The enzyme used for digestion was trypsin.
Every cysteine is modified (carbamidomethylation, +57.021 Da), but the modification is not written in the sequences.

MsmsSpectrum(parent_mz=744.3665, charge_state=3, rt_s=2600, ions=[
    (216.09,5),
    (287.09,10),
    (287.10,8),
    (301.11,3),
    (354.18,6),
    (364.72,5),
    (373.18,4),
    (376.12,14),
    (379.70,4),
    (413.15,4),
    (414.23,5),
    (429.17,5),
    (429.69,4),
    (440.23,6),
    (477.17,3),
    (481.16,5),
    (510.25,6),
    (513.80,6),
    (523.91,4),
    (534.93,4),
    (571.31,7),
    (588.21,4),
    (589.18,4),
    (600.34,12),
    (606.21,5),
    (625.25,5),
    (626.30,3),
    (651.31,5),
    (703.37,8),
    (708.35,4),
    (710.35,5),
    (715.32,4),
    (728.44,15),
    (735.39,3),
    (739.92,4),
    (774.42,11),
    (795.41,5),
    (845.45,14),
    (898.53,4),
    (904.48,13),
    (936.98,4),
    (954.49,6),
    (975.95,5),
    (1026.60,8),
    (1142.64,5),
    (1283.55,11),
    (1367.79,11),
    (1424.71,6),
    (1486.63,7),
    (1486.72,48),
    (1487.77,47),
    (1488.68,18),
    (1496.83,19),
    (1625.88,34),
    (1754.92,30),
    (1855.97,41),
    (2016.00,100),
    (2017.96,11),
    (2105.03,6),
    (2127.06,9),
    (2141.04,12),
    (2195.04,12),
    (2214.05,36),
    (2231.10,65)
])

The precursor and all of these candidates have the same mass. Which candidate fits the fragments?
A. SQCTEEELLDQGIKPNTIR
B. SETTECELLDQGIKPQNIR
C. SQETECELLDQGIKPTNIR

Final answer: A, SQCTEEELLDQGIKPNTIR.

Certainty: 0.99
Interpreted peaks:
600.34 y5
728.44 y6
364.72 y6++
898.53 y8
1026.60 y9
513.80 y9++
571.31 y10++
1367.79 y12
1496.83 y13
1625.88 y14
1754.92 y15
1855.97 y16
2016.00 y17
216.09 b2
376.12 b3
477.17 b4
606.21 b5
739.92 y13-H2O++
2127.06 y18-NH3
588.21 b5-H2O
589.18 b5-NH3
1486.63 b13-NH3